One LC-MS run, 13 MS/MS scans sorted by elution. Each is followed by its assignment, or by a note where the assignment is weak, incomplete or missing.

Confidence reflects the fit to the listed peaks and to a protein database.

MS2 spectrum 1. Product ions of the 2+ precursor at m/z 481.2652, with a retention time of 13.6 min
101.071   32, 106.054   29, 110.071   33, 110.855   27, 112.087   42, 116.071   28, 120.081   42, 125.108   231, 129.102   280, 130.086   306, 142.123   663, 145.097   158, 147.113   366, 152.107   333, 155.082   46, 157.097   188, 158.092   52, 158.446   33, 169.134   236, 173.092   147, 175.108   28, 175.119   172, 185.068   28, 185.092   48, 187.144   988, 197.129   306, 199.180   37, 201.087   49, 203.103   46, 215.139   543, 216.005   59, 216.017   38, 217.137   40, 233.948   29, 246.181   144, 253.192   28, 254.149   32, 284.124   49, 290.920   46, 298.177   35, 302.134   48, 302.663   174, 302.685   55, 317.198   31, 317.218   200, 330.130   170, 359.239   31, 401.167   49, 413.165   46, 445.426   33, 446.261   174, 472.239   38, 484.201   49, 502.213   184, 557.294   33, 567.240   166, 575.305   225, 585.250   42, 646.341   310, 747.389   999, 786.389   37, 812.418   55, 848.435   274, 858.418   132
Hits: not identified

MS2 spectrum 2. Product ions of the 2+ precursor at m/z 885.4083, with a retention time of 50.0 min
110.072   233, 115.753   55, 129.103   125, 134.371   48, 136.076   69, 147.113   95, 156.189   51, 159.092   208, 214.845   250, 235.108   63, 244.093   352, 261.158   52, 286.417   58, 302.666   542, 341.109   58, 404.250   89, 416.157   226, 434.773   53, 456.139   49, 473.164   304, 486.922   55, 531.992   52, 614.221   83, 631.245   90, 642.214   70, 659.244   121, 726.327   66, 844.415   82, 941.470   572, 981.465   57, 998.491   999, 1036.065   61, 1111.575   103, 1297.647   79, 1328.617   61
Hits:
  DQNDWIGPPNNN[+0.9840]GVTK [75%]
  DQNDWIGPPN[+0.9840]NNGVTK [10%]
  DQNDWIGPPNN[+0.9840]NGVTK [10%]
The fragments leave the site open.
Identified fragments (top candidate): 998.491: y10; 941.470: y9; 244.093: b2; 473.164: b4; 416.157: int. NDW; 159.092: imm(W); 129.103: y1-H2O; 659.244: b5; 1111.575: y11; 147.113: y1; 631.245: a5; 404.250: y4; 844.415: y8; 1297.647: y12; 642.214: b5-NH3; 341.109: b3-NH3; 981.465: y10-NH3; 456.139: b4-NH3

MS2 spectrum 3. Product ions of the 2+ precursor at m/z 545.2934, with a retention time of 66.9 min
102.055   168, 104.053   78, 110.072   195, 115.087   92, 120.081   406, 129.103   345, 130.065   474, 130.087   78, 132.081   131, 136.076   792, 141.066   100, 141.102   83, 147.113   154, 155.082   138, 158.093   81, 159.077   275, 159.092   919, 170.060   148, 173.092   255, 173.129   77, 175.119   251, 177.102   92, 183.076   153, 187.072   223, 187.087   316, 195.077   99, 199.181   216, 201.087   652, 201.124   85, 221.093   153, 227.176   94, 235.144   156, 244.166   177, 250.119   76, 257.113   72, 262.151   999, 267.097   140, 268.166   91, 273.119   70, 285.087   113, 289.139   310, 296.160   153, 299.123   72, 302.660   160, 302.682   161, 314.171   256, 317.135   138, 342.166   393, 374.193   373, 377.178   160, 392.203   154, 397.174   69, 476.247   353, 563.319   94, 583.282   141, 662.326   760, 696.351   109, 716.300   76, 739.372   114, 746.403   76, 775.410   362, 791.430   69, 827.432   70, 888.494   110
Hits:
  EALLWVDSR at M+1 [99%]
PTMs: none | Explained intensity: 43%
Identified fragments: 262.151: y2; 159.092: imm(W); 662.326: y5; 201.087: b2; 775.410: y6; 476.247: y4; 314.171: b3; 173.092: a2; 175.119: y1; 199.181: int. LL-CO; 102.055: a1; 377.178: y3; 183.076: b2-H2O; 296.160: b3-H2O; 888.494: y7; 227.176: int. LL; 158.093: y1-NH3; 827.432: b7

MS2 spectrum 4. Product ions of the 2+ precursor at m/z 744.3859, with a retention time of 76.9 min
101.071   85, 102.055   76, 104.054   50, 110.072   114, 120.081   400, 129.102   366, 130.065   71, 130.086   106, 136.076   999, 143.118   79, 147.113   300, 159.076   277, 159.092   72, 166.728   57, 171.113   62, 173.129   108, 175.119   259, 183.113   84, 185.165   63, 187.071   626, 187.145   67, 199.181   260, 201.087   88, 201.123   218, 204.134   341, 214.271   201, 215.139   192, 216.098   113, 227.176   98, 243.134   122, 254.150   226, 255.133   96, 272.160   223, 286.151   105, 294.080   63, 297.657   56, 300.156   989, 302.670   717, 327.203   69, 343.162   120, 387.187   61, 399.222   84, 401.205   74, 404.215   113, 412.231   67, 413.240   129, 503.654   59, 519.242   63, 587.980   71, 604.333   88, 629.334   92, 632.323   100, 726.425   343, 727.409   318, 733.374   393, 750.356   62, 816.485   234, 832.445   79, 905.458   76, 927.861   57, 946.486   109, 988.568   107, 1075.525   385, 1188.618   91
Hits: unassigned

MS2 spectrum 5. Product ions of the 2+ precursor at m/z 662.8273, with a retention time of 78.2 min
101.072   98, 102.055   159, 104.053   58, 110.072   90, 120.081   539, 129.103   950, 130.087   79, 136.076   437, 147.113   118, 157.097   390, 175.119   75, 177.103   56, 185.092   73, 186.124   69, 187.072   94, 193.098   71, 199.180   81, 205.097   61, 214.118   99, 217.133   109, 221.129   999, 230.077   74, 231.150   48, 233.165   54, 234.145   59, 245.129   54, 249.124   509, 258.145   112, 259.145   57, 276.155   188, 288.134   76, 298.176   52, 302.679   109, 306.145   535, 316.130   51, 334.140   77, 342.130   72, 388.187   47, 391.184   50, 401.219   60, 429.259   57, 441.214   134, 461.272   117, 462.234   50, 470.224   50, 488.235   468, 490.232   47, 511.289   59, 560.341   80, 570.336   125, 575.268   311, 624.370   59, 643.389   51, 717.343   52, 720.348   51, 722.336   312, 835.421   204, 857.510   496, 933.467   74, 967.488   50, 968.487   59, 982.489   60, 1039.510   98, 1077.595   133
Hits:
  GIDGFLFSPDEK [75%]
Identified fragments: 129.103: y1-H2O; 120.081: imm(F); 488.235: y4; 722.336: y6; 575.268: y5; 835.421: y7; 276.155: y2; 102.055: imm(E); 147.113: y1; 258.145: a3; 1039.510: y9; 130.087: y1-NH3; 342.130: int. PDE; 982.489: y8; 462.234: a5; 470.224: y4-H2O; 391.184: y3; 490.232: b5

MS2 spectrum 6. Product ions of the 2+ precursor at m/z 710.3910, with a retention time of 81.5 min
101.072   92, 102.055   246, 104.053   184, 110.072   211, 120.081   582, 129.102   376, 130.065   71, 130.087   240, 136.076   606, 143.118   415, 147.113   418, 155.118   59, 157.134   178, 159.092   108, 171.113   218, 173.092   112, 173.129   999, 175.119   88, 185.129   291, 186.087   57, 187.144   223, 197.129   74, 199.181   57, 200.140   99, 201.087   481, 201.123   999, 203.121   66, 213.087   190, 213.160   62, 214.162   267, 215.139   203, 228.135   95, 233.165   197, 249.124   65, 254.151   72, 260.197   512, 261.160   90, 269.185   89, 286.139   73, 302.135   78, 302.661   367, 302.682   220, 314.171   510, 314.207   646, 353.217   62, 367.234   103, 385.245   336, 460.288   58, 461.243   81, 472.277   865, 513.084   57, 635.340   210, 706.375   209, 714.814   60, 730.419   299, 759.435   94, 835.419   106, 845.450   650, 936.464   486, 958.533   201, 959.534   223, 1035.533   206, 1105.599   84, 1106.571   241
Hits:
  SLLAVSE[+14.0157]AYPDLK [75%]
Identified fragments: 201.123: b2; 173.129: a2; 472.277: y4; 314.207: b3; 136.076: imm(Y); 260.197: y2; 936.464: y8; 147.113: y1; 143.118: int. AV-CO; 129.102: y1-H2O; 385.245: b4; 185.129: int. LA; 1106.571: y10; 130.087: y1-NH3; 171.113: int. AV; 635.340: y5; 706.375: y6; 1035.533: y9; 213.087: int. PD; 157.134: int. LA-CO; 367.234: b4-H2O; 302.135: int. SE[+14.0157]A

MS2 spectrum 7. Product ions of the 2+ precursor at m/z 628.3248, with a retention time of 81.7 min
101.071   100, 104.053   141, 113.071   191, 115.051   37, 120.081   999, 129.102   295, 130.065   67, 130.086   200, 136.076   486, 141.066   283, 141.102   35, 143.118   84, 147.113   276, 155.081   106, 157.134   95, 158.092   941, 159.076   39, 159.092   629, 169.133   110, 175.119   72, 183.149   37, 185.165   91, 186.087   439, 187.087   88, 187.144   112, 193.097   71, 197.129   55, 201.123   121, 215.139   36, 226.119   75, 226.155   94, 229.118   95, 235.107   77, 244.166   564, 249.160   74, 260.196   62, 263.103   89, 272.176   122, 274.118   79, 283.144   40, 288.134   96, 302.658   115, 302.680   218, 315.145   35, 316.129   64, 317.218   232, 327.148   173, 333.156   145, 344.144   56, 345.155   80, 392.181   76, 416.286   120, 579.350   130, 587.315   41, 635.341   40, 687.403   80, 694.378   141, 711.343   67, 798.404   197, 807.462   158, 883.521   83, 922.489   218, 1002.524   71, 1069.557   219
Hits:
  NAFDLDYVGIK at M+1 [99%]
PTMs: none | Explained intensity: 54%
Identified fragments: 120.081: imm(F); 158.092: a2; 136.076: imm(Y); 186.087: b2; 129.102: y1-H2O; 147.113: y1; 317.218: y3; 1069.557: y9; 922.489: y8; 130.086: y1-NH3; 807.462: y7; 333.156: b3; 694.378: y6; 579.350: y5; 201.123: int. DL-CO; 416.286: y4; 229.118: int. DL; 263.103: int. FD; 235.107: int. FD-CO; 392.181: int. LDY; 316.129: b3-NH3; 260.196: y2; 344.144: int. DLD; 315.145: b3-H2O

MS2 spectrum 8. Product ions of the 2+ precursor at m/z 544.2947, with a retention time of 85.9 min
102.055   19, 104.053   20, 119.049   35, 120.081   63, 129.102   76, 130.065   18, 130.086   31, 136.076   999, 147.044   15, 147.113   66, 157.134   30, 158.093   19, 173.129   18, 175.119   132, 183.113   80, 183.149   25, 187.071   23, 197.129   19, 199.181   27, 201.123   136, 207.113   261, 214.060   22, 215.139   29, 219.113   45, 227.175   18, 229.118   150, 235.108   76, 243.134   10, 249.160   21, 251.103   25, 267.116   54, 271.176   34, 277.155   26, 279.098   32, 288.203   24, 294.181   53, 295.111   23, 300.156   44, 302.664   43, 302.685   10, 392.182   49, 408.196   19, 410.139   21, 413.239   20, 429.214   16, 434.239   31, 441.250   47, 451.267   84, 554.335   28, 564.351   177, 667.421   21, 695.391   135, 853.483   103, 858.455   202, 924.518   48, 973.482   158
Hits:
  IDYMLYLR at M+1 [90%]
PTMs: none | Explained intensity: 64%
Identified fragments: 136.076: imm(Y); 858.455: y6; 564.351: y4; 973.482: y7; 229.118: b2; 201.123: a2; 695.391: y5; 175.119: y1; 451.267: y3; 267.116: int. YM-CO; 392.182: b3; 271.176: y2-NH3; 279.098: int. DY; 434.239: y3-NH3; 277.155: int. LY; 251.103: int. DY-CO; 288.203: y2; 295.111: int. YM; 249.160: int. LY-CO; 410.139: int. DYM; 104.053: imm(M); 158.093: y1-NH3; 408.196: int. YML

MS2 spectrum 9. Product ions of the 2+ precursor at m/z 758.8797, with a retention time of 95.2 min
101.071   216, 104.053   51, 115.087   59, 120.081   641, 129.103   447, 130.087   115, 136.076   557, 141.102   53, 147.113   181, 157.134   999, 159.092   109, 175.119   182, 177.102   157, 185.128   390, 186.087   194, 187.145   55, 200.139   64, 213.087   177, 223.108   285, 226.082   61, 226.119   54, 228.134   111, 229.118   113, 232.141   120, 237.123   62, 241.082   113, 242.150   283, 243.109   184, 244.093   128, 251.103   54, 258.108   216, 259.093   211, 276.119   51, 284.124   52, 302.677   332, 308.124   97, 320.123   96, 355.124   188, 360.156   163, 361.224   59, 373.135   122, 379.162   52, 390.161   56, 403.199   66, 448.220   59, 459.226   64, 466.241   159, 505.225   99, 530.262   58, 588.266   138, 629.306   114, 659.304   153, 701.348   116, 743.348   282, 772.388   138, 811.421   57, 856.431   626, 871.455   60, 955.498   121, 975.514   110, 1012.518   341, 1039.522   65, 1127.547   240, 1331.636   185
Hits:
  AIGFDGVLNYYAGR at M+1 [90%]
PTMs: none | Explained intensity: 49%
Identified fragments: 157.134: a2; 120.081: imm(F); 856.431: y7; 136.076: imm(Y); 185.128: b2; 1012.518: y9; 242.150: b3; 743.348: y6; 1127.547: y10; 1331.636: y12; 175.119: y1; 466.241: y4; 955.498: y8; 232.141: y2; 629.306: y5; 228.134: int. LN; 320.123: int. GFD; 200.139: int. LN-CO

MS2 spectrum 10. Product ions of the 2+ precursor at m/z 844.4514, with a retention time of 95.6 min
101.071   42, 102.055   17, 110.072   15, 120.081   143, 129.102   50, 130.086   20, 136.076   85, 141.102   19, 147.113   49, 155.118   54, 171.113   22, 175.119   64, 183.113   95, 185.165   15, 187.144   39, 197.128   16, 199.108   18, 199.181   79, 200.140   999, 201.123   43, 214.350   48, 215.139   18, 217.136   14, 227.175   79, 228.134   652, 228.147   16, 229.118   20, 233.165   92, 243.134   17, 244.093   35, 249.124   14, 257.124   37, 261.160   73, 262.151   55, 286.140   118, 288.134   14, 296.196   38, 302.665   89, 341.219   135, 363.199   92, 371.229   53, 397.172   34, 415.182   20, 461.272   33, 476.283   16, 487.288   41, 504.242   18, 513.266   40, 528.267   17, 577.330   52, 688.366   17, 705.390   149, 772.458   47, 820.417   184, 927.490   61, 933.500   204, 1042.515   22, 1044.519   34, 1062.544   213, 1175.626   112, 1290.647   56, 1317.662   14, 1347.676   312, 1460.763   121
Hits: unassigned

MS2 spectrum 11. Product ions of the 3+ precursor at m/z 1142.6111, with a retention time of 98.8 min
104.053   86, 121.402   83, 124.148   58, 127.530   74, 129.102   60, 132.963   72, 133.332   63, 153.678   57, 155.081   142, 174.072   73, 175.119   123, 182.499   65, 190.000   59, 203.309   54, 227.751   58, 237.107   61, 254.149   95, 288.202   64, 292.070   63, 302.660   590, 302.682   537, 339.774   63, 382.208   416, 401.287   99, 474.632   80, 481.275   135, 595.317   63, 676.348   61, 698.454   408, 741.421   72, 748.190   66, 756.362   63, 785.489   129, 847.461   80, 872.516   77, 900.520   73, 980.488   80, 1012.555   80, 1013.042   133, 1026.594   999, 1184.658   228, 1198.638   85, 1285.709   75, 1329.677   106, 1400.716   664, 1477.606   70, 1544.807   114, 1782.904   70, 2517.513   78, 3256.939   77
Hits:
  RPVTSVTSALEGMAPGVQVN[+0.9840]GSTGTPGSSPSILIR at M+1 [60%]
  RPVTSVTSALEGMAPGVQVNGSTGTPGSSPSILIR at M+2 [20%]
  RPVTSVTSALEGMAPGVQ[+0.9840]VNGSTGTPGSSPSILIR at M+1 [5%]
Deamidation and a 13C precursor both add about 1 Da.
Identified fragments (top candidate): 1026.594: y10; 1400.716: b14; 382.208: int. PGVQ; 698.454: y6; 1184.658: y12; 155.081: int. PG; 481.275: int. PGVQV; 1013.042: y21(2+); 785.489: y7; 175.119: y1; 1329.677: b13; 401.287: y3; 254.149: int. PGV; 104.053: imm(M); 1198.638: b12; 872.516: y8; 1285.709: y13; 741.421: b7; 288.202: y2

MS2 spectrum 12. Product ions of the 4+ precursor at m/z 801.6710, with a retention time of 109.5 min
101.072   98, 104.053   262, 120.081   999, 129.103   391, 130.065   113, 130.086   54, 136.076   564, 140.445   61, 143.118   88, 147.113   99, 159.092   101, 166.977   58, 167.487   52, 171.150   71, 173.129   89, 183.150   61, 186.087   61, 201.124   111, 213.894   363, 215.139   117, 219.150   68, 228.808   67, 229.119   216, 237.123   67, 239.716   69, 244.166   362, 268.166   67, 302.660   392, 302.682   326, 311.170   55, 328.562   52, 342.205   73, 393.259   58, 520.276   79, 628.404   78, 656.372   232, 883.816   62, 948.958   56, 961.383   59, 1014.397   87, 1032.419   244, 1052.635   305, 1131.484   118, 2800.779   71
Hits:
  TYGGHGEQMAVFASTTLVDGKPLVDIIGTPK at M+1 [60%]
Identified fragments: 120.081: imm(F); 136.076: imm(Y); 129.103: y1-H2O; 244.166: y2; 1052.635: y10; 104.053: imm(M); 1032.419: b10; 229.119: int. DI; 1131.484: b11; 215.139: int. TL; 201.124: int. DI-CO; 147.113: y1; 101.072: imm(Q); 628.404: y6; 342.205: int. DII; 237.123: a2; 961.383: b9; 130.086: y1-NH3

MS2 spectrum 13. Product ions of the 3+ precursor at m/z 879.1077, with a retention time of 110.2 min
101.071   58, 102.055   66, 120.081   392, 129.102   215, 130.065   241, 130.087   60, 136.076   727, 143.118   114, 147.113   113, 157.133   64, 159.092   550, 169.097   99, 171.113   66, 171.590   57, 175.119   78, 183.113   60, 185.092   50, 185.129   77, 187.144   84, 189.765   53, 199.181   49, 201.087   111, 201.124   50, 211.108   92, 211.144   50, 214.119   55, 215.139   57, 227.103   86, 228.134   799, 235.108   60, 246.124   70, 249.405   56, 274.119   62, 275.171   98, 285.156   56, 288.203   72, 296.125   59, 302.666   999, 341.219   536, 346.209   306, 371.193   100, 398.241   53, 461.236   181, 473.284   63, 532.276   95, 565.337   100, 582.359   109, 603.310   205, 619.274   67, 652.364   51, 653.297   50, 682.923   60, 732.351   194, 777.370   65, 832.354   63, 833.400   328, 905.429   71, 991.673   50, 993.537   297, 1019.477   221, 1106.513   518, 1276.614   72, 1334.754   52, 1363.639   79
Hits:
  LNLLGASPAYAEASGISWTEAADAGAK at M+1 [99%]
PTMs: none | Explained intensity: 64%
Identified fragments: 228.134: b2; 136.076: imm(Y); 159.092: imm(W); 341.219: b3; 1106.513: y11; 833.400: y9; 346.209: y4; 1019.477: y10; 129.102: y1-H2O; 603.310: y7; 732.351: y8; 461.236: y5; 143.118: int. LG-CO; 147.113: y1; 201.087: int. AE; 582.359: b6; 565.337: b6-NH3; 169.097: int. PA; 275.171: y3; 532.276: y6; 211.108: b2-NH3; 1363.639: y14; 1276.614: y13; 246.124: int. SW-CO; 171.113: int. LG; 102.055: imm(E); 274.119: int. SW; 235.108: int. AY; 130.087: y1-NH3; 398.241: int. NLLG; 652.364: b7-NH3; 185.092: int. SP; 201.124: y2-NH3

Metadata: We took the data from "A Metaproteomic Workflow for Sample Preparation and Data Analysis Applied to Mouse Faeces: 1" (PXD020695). Faecal microbial cells extracted in phosphate/Tween buffer, SDS lysis with bead beating, acetone/methanol precipitation, LysC/trypsin digestion, C18 StageTips; EASY-nLC 1200 with 20 cm C18 column, 113 min gradient, Q Exactive HF top-12 DDA with HCD. Conditions of this sample: organism: mouse gut metagenome; material: faeces. The proteins were cleaved with trypsin. Acquisition: HCD on Q Exactive HF.